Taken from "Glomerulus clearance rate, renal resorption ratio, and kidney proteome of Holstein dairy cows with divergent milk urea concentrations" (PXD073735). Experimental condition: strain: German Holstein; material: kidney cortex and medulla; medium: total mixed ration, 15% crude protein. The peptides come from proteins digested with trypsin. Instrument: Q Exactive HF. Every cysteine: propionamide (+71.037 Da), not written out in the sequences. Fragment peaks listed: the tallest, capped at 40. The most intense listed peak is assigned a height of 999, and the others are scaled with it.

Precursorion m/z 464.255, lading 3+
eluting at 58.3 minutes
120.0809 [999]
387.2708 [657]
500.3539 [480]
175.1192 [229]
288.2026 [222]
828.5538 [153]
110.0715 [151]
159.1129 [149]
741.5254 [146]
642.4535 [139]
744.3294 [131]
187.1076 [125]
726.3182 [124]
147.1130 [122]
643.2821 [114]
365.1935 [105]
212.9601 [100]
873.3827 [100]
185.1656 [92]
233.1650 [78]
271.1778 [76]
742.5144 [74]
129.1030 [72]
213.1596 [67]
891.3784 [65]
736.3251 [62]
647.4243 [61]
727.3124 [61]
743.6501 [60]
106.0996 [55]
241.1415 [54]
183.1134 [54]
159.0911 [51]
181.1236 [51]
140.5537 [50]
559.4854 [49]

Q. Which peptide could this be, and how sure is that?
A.
- NLHYDTFLVIR - 99%

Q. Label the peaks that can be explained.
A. 175.12 (y1) | 288.20 (y2) | 387.27 (y3) | 500.35 (y4) | 647.42 (y5) | 365.19 (b3) | 643.28 (b5) | 744.33 (b6) | 271.18 (y2-17) | 726.32 (b6-18) | 873.38 (b7-18) | 185.17 (internal-LV-28) | 213.16 (internal-LV) | 110.07 (immonium H) | 120.08 (immonium F)

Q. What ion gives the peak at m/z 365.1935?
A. Ion: b3. m/z: 365.1935. Corresponds to the first 3 residues (NLH), charge 1+.